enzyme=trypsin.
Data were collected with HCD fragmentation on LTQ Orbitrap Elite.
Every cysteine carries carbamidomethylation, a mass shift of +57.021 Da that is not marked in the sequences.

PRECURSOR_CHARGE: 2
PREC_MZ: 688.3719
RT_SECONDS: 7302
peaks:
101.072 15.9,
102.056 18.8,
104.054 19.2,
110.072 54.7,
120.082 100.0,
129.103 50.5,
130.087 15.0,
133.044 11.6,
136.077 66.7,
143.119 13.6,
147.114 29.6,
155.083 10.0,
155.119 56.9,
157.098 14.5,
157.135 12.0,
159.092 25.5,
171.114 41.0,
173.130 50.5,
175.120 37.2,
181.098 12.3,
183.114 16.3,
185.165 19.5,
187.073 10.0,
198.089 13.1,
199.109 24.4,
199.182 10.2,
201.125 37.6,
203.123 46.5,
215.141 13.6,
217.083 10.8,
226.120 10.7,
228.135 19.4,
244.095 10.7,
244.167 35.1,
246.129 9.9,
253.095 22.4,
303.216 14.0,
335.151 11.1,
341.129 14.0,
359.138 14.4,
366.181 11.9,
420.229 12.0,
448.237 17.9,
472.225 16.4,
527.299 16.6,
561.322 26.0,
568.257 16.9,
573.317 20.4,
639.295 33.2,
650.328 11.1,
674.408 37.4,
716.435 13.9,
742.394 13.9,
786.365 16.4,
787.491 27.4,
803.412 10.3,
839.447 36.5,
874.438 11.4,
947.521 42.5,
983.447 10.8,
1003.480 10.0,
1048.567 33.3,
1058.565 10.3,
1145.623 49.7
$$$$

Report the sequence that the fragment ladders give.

Since the precursor at m/z 688.3719 has charge 2+, its neutral mass is 1374.729 Da.

y fragments, read from the C-terminus, starting with one water and one proton (19.018):
y1 175.120: +156.102 = R
y2 335.151: +160.031 = C(+57.02)
y3 448.237: +113.086 = L/I
y4 561.322: +113.085 = L/I
y5 674.408: +113.086 = L/I
y6 787.491: +113.083 = L/I
y7 947.521: +160.030 = C(+57.02)
y8 1048.567: +101.046 = T
y9 1145.623: +97.056 = P
Last y ion to whole peptide (MH+): 230.11 = perhaps M + V (order unknown)

Together the steps give (230.11 Da)PTCLLLLCR, with each open stretch written as its mass. L is written for L/I.

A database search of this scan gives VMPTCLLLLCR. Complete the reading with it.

VM weighs 230.109, for the gap of 230.11.
Calculated mass 1374.719 Da; observed 1374.729 Da.

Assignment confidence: 99%
Peak assignments:
immonium M 104.054
immonium C(cam) 133.044
y1 175.120
a2 203.123
y2 335.151
int PTC-H2O 341.129
int PTC 359.138
y3 448.237
int PTCL 472.225
y4 561.322
y9 2+ 573.317
y5 674.408
y6 787.491
y7 947.521
y8 1048.567
y9 1145.623